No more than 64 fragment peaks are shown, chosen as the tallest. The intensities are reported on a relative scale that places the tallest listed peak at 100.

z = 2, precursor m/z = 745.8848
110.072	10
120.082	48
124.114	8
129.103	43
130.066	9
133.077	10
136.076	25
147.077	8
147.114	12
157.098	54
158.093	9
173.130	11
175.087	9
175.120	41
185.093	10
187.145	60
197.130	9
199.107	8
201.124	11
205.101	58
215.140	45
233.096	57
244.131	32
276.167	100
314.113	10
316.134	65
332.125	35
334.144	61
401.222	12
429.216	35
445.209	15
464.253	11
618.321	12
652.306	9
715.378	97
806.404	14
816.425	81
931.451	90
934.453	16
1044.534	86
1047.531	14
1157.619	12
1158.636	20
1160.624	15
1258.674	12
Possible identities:
- TMTILDTPGVADTR, almost certain
Modifications: none
Chemical formula: C62H107N17O23S
Explained intensity: 75%
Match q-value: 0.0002
Order not shown by the fragments: T1-M2, G9-D12
Fragment ions: internal GV-CO = 129.103; internal GV = 157.098; y1-NH3 = 158.093; y1 = 175.120; internal TI-CO = 187.145; internal TI-H2O = 197.130; internal TP = 199.107; a2 = 205.101; internal TI = 215.140; b2 = 233.096; y2 = 276.167; b3-H2O = 316.134; b3 = 334.144; b4-H2O = 429.216; y4-NH3 = 445.209; y6 = 618.321; y7 = 715.378; y8 = 816.425; y9 = 931.451; y10 = 1044.534; y11 = 1157.619; y12 = 1258.674

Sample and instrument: The sample was sourced from Dictyostelium discoideum. Protein cleavage by trypsin. The fragmentation method was HCD, and the measurements were made on Q Exactive.